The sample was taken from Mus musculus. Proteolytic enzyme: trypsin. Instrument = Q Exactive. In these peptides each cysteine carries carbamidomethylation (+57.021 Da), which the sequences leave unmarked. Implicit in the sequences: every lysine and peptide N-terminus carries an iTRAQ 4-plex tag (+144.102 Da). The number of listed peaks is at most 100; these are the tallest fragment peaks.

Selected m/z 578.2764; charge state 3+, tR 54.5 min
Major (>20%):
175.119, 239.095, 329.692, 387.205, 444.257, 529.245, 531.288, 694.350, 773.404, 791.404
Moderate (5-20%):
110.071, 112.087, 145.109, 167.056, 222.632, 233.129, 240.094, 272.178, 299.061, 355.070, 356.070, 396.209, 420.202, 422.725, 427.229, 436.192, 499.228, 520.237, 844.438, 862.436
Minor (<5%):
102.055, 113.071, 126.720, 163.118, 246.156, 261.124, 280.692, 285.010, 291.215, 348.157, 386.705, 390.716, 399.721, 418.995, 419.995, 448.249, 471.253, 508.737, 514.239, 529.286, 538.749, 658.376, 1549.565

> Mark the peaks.
175.119 is y1 +R, 246.156 is y2 +A, 444.257 is y4 +PT, 222.632 is y4(2+), 531.288 is y5 +S, 694.350 is y6 +Y, 791.404 is y7 +P, 396.209 is y7(2+), 862.436 is y8 +A, 436.192 is b5(2+), 520.237 is b7(2+) +AP, 427.229 is y4-NH3, 272.178 is b3-H3PO4(2+), 658.376 is b4-H3PO4, 329.692 is b4-H3PO4(2+), 773.404 is b5-H3PO4, 387.205 is b5-H3PO4(2+), 844.438 is b6-H3PO4, 422.725 is b6-H3PO4(2+), 471.253 is b7-H3PO4(2+), 233.129 is int(PY-CO), 261.124 is int(PY), 348.157 is int(PYS), 112.087 is imm. R-NH3, 145.109 is intact tag

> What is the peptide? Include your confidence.
KGS(+79.97)DDAPYSPTAR, probability 99%

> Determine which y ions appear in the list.
y1, y2, y4, y5, y6, y7 and y8.

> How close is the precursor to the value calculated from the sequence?
Error +0.1 ppm vs. calculated m/z 578.2764.